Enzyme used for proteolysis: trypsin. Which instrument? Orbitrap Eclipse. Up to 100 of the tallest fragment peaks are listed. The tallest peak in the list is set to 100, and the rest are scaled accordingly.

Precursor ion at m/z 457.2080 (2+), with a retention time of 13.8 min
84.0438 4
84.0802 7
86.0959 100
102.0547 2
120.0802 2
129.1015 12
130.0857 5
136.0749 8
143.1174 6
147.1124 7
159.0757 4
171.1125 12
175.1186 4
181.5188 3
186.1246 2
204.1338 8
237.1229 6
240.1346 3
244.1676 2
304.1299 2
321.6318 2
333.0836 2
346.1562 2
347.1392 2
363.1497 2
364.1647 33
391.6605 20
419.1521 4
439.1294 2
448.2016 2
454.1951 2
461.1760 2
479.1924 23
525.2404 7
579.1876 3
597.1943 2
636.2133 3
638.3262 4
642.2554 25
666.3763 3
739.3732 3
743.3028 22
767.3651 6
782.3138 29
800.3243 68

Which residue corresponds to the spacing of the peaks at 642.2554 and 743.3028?
The observed gap, 101.0474, agrees with the residue mass of threonine (T), 101.0477.

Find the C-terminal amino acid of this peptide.
The residue is lysine (K).

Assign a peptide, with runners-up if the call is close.
IGTYDC[Carbamidomethyl]GK, confident

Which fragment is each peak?
86.0959 = immonium L/I, 800.3243 = y(7), 364.1647 = y(3), 782.3138 = y(7)-H2O, 642.2554 = y(5), 479.1924 = y(4), 743.3028 = y(6), 391.6605 = y(7)-H2O++, 129.1015 = y(1)-H2O, 171.1125 = b(2), 204.1338 = y(2), 136.0749 = immonium Y, 147.1124 = y(1), 84.0802 = immonium K-NH3, 143.1174 = a(2), 130.0857 = y(1)-NH3, 159.0757 = int GT, 448.2016 = parent-H2O++, 346.1562 = y(3)-H2O, 244.1676 = a(3), 321.6318 = y(5)++, 347.1392 = y(3)-NH3, 439.1294 = int YDC[Carbamidomethyl], 363.1497 = y(6)-H2O++, 333.0836 = int DC[Carbamidomethyl]G, 186.1246 = y(2)-H2O

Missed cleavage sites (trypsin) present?
There are none.

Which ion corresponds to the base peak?
That's immonium L/I at m/z 86.0959, in other words the immonium ion of leucine or isoleucine.

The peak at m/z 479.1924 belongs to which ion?
The annotation at m/z 479.1924 is y(4), which stands for the last 4 residues (DCGK), charge 1+.